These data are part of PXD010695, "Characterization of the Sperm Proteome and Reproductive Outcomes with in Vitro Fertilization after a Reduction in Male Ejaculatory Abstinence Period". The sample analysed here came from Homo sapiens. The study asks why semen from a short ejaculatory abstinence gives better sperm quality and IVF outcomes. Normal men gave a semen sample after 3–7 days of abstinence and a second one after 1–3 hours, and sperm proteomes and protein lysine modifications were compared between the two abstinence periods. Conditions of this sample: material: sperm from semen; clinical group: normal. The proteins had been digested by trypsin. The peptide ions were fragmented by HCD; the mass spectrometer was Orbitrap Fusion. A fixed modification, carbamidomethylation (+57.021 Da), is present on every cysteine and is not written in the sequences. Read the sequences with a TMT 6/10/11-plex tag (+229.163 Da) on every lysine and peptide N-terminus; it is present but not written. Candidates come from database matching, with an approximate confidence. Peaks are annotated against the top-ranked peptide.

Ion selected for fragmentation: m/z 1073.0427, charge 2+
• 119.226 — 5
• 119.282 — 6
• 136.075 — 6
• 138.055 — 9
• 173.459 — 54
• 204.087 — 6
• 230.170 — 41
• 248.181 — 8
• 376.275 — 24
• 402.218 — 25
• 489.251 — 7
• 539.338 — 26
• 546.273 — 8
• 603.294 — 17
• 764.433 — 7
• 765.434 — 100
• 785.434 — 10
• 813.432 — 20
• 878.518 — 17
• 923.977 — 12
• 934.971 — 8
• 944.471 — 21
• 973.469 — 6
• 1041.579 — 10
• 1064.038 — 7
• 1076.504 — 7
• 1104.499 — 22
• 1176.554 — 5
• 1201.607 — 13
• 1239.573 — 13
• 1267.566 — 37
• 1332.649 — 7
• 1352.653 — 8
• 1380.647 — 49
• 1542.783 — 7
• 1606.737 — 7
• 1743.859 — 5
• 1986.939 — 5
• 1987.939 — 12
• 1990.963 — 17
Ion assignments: 136.075 Y immonium, 230.170 whole tag, 376.275 y1, 402.218 b2, 489.251 b3, 539.338 y2, 546.273 b4, 603.294 b5, 765.434 y4, 785.434 a7, 813.432 b7, 878.518 y5, 944.471 b8, 1041.579 y6, 1064.038 p-H2O^2, 1076.504 a9, 1104.499 b9, 1201.607 y7, 1239.573 a10, 1267.566 b10, 1332.649 y8, 1352.653 a11, 1380.647 b11, 1542.783 y10, 1606.737 b13, 1743.859 y13
Candidate peptides:
* GDSGGPLMCYLPEYK (0.99)
Theoretical neutral mass: 2144.0688 Da
Precursor mass error: +1.0 ppm
Explained intensity: 76%
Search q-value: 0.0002
Species: Homo sapiens
Measured neutral mass: 2144.071 Da
Order taken from the database: G1-D2, P6-L7, P12-E13